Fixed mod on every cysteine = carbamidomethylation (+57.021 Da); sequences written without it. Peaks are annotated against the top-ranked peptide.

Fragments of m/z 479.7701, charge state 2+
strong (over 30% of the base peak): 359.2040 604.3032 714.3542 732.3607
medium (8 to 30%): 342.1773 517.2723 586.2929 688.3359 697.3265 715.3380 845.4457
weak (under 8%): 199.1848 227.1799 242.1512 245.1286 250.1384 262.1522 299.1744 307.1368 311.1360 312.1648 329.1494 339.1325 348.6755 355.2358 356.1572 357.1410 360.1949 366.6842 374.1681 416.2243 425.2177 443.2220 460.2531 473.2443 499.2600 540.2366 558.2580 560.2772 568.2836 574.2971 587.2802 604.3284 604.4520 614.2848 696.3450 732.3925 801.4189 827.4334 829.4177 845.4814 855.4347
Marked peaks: 262.15 y(2), 359.20 y(3), 460.25 y(4), 517.27 y(5), 604.30 y(6), 732.36 y(7), 366.68 y(7)^2, 845.45 y(8), 227.18 b(2), 355.24 b(3), 245.13 y(2)-NH3, 342.18 y(3)-NH3, 443.22 y(4)-NH3, 499.26 y(5)-H2O, 250.14 y(5)-H2O^2, 586.29 y(6)-H2O, 587.28 y(6)-NH3, 714.35 y(7)-H2O, 715.34 y(7)-NH3, 827.43 y(8)-H2O, 242.15 internal LQ, 374.17 internal QSGT
Possible sequences:
1) ILQSGTPSR - almost certain, 99%
Modifications: none
Chemical formula: C40H71N13O14
Error: +1.4 ppm
Intensity explained: 83%
Neutral mass: 957.526 Da

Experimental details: Protease used: trypsin. The instrument used was timsTOF Pro.